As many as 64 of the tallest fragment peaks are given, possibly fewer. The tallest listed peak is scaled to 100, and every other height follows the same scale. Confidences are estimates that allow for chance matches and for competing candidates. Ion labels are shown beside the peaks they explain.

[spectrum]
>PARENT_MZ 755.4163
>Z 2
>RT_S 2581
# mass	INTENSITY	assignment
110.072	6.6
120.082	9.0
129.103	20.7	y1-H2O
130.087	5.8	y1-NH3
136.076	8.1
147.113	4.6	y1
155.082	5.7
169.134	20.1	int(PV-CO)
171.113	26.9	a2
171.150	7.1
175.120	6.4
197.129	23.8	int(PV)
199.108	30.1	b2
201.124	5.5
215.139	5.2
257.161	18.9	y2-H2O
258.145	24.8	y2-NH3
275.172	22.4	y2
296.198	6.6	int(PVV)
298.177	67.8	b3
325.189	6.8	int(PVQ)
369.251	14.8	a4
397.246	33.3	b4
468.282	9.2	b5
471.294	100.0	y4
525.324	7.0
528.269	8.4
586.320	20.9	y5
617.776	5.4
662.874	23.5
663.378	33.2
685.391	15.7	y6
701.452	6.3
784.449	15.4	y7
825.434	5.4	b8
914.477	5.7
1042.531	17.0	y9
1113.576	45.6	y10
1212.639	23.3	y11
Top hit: TPVVAEEVVDPVQK (confidence 0.99)
Monoisotopic mass: 1508.8086 Da
Matched intensity: 80%
Bond coverage: 10 of 13
Protein: 26S proteasome non-ATPase regulatory subunit 3 (psmD3, Q1ZXD3)
Taxon: Dictyostelium discoideum
Order not shown by the fragments: T1-P2, P11-V12

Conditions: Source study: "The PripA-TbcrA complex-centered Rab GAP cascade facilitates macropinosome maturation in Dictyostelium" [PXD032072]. Organism of origin: Dictyostelium discoideum. The protease used was trypsin. How were the spectra acquired? On Q Exactive, using HCD.